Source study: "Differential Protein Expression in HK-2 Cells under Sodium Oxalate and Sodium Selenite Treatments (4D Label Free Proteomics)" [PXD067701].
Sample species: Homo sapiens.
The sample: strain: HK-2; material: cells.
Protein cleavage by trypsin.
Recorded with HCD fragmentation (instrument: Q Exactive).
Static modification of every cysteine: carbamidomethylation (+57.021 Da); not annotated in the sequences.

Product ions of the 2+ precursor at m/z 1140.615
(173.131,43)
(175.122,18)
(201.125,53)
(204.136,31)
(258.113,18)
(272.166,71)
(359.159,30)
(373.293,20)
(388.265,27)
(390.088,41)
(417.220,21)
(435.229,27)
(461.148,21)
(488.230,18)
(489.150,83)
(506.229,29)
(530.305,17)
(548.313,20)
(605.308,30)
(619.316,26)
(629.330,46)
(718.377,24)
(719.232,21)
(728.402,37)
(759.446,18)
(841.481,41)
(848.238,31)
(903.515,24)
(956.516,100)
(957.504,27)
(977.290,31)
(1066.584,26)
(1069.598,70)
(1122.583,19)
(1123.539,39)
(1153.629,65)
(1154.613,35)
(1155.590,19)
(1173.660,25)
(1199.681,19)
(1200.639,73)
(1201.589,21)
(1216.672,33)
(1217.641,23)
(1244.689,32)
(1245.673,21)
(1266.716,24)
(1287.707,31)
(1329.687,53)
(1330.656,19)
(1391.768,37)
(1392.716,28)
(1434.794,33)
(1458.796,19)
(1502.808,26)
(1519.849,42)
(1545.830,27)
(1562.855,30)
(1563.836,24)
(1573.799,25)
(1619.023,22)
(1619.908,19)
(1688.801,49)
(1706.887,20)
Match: ITGEAFVQFASQELAEK(+43.01)ALGK (30%) / ITGEAFVQFASQELAEKALGK(+43.01) (5%)
The doubt is over which residue is modified.
Precursor neutral mass: 2279.215 Da
Interpreted peaks (best match): 204.136: y2 | 272.166: b3 | 388.265: y4 | 619.316: b6 | 718.377: b7 | 759.446: y7 | 1216.672: y11 | 1287.707: y12 | 1434.794: y13 | 1545.830: y14-NH3 | 1562.855: y14